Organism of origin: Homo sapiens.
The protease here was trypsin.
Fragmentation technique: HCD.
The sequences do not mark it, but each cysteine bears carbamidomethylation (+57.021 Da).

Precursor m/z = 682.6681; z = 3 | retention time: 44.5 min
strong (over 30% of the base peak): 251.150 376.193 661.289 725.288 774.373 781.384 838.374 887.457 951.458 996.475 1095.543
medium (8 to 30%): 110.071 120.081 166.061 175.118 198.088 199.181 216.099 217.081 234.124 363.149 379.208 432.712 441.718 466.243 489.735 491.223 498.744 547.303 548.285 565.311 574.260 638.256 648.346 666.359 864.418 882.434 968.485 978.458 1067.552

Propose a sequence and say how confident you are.
#1 IHQSVTDTNVILSM(ox)DNSR | high, 99%

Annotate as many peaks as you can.
y(1) = 175.118; y(3) = 376.193; y(4) = 491.223; y(5) = 638.256; y(6) = 725.288; y(6)^2 = 363.149; y(7) = 838.374; y(8) = 951.458; b(2) = 251.150; b(3) = 379.208; b(4) = 466.243; b(5) = 565.311; b(6) = 666.359; b(7) = 781.384; b(8) = 882.434; b(8)^2 = 441.718; b(9) = 996.475; b(9)^2 = 498.744; b(10) = 1095.543; y(5)-CH4SO = 574.260; y(6)-CH4SO = 661.289; y(7)-CH4SO = 774.373; y(8)-CH4SO = 887.457; b(5)-H2O = 547.303; b(6)-H2O = 648.346; b(8)-H2O = 864.418; b(8)-H2O^2 = 432.712; b(9)-H2O = 978.458; b(9)-H2O^2 = 489.735; a(9) = 968.485; a(10) = 1067.552; int. QS-H2O = 198.088; int. QS = 216.099; int. TD = 217.081; imm. H = 110.071